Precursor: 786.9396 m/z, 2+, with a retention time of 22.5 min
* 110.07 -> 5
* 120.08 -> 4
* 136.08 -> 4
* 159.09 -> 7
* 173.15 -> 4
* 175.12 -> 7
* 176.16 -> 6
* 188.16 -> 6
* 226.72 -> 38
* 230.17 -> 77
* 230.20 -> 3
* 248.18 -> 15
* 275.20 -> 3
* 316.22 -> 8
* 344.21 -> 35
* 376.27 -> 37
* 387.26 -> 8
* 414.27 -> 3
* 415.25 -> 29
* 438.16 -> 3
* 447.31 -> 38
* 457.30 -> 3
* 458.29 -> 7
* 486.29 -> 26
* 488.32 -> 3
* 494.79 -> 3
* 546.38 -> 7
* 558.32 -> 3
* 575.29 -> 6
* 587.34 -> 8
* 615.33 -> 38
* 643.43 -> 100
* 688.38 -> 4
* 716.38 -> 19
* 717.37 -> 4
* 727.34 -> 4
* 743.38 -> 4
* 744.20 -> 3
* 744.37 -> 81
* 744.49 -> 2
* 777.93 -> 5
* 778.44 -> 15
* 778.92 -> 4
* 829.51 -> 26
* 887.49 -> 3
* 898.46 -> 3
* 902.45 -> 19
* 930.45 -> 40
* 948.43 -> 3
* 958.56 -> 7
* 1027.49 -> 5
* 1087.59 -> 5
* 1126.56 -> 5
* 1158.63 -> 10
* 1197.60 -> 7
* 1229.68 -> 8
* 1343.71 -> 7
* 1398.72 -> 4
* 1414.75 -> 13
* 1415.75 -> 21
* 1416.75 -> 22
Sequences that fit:
1. (+229.16)-NAAEEWPVAK(+229.16) (confidence 99%)
Modifications: a TMT 6/10/11-plex tag on the N-terminus and a TMT 6/10/11-plex tag on K10
Molecular formula: C66[13C]8H115N15[15N]2O20
Calculated mass: 1571.8713 Da
Mass error: -4.3 ppm
Explained intensity: 74%
Backbone bonds with an ion: 9 of 9
Order not shown by the fragments: none
Annotation:
159.09  Imm-W
230.17  intact tag
316.22  a1
344.21  b1
376.27  y1
387.26  a2
415.25  b2
447.31  y2
458.29  a3
486.29  b3
546.38  y3
587.34  a4
615.33  b4
643.43  y4
716.38  a5
717.37  a5 13C
727.34  b5-NH3
744.37  b5
777.93  precursor-H2O++
829.51  y5
902.45  a6
930.45  b6
958.56  y6
1027.49  b7
1087.59  y7
1126.56  b8
1158.63  y8
1197.60  b9

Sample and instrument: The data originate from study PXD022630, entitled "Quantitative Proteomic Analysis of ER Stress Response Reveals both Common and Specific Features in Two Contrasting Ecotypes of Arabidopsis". The sample comes from Arabidopsis thaliana. Sample conditions: material: whole seedlings. Digestion: trypsin. Acquisition details: instrument Q Exactive, fragmentation HCD.